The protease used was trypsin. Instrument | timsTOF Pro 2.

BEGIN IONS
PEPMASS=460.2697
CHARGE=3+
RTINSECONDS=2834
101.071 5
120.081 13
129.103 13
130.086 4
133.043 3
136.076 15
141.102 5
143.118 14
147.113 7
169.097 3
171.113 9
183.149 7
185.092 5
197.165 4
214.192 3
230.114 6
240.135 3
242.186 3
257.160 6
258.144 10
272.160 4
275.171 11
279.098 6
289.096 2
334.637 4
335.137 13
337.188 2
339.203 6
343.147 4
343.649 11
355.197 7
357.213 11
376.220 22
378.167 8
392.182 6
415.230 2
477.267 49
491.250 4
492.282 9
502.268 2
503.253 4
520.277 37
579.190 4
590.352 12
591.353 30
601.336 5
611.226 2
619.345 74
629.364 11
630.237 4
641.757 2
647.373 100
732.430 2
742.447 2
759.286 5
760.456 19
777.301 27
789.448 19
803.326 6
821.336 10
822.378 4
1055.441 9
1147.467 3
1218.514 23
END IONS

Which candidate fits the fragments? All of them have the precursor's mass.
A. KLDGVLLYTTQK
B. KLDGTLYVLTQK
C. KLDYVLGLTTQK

C = KLDYVLGLTTQK. b and y ions with a match: 6 for A, 6 for B and 13 for C.

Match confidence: 0.99
Assigned peaks:
* 147.113 = y1
* 275.171 = y2
* 376.220 = y3
* 477.267 = y4
* 590.352 = y5
* 647.373 = y6
* 760.456 = y7
* 242.186 = b2
* 357.213 = b3
* 520.277 = b4
* 619.345 = b5
* 732.430 = b6
* 789.448 = b7
* 129.103 = y1-H2O
* 130.086 = y1-NH3
* 257.160 = y2-H2O
* 258.144 = y2-NH3
* 629.364 = y6-H2O
* 742.447 = y7-H2O
* 339.203 = b3-H2O
* 502.268 = b4-H2O
* 503.253 = b4-NH3
* 601.336 = b5-H2O
* 214.192 = a2
* 492.282 = a4
* 591.353 = a5
* 143.118 = internal LG-CO
* 171.113 = internal LG
* 230.114 = internal TQ
* 272.160 = internal GLT
* 279.098 = internal DY
* 378.167 = internal DYV
* 392.182 = internal LDY
* 491.250 = internal LDYV
* 101.071 = immonium Q
* 136.076 = immonium Y